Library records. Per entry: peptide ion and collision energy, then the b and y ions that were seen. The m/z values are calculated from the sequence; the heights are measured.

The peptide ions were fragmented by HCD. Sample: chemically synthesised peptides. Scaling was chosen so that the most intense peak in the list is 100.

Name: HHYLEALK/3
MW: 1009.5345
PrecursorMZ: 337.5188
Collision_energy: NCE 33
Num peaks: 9
138.066 6 b2++
147.113 48 y1
260.197 23 y2
275.125 100 b2
331.234 11 y3
438.188 40 b3
460.277 12 y4
551.273 7 b4
680.315 7 b5

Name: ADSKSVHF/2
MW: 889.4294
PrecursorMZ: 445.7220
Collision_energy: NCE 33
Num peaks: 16
166.086 26 y1
187.071 38 b2
245.126 11 y4++
274.103 3 b3
303.145 100 y2
309.174 11 y5++
352.690 47 y6++
363.182 12 b7++
402.214 9 y3
410.203 24 y7++
489.246 62 y4
588.299 11 b6
617.341 17 y5
704.373 27 y6
725.358 6 b7
819.400 10 y7

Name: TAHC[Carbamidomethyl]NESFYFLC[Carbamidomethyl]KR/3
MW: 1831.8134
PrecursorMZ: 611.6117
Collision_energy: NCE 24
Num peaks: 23
173.092 12 b2
175.119 8 y1
288.668 8 y4++
310.151 28 b3
362.202 24 y5++
400.653 4 b7++
443.734 40 y6++
463.245 36 y3
517.268 16 y7++
555.719 16 b9++
560.784 20 y8++
576.329 56 y4
625.305 8 y9++
682.327 16 y10++
713.267 12 b6
723.397 76 y5
762.342 100 y11++
800.299 28 b7
830.872 64 y12++
886.460 44 y6
947.368 40 b8
1033.529 4 y7
1110.431 24 b9

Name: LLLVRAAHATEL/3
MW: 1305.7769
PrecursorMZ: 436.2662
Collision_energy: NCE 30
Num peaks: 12
132.102 50 y1
227.175 61 b2
261.145 18 y2
362.192 7 y3
437.785 42 b8++
473.303 28 b9++
484.270 23 y9++
523.827 25 b10++
540.812 100 y10++
588.348 58 b11++
597.354 70 y11++
737.503 22 b7

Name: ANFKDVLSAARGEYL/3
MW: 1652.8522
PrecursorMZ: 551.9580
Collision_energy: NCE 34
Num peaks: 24
132.102 63 y1
186.087 46 b2
295.165 22 y2
333.156 14 b3
390.206 2 y7++
461.251 5 b4
490.264 7 y9++
576.278 36 b5
587.322 4 b11++
615.833 3 b12++
637.330 9 y5
661.359 2 y12++
675.346 63 b6
680.354 38 b13++
708.367 41 y6
761.886 7 b14++
779.405 43 y7
788.430 11 b7
866.437 100 y8
875.462 4 b8
979.521 7 y9
1078.589 2 y10
1193.616 3 y11
1359.702 2 b13

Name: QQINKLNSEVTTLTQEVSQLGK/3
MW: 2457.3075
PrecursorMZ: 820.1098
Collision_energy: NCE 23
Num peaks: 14
204.134 50 y2
317.218 17 y3
532.309 33 y5
628.336 17 b11++
631.377 17 y6
760.420 50 y7
785.925 17 b14++
888.479 50 y8
914.476 17 b16++
989.526 100 y9
1102.610 33 y10
1128.098 17 b20++
1203.658 33 y11
1304.706 33 y12

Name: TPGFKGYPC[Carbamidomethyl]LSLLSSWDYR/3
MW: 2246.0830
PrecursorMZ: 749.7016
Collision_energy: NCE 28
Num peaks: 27
175.119 4 y1
199.108 3 b2
338.182 29 y2
424.719 2 b8++
453.209 8 y3
463.722 3 y7++
504.734 17 b9++
531.293 1 b5
561.276 17 b10++
604.792 32 b11++
639.289 16 y4
661.334 20 b12++
717.876 8 b13++
726.321 34 y5
748.864 4 y12++
751.377 13 b7
761.392 5 b14++
813.353 100 y6
926.437 65 y7
1008.461 10 b9
1024.999 2 y17++
1039.521 18 y8
1121.545 8 b10
1126.553 26 y9
1208.577 8 b11
1239.637 5 y10
1321.661 5 b12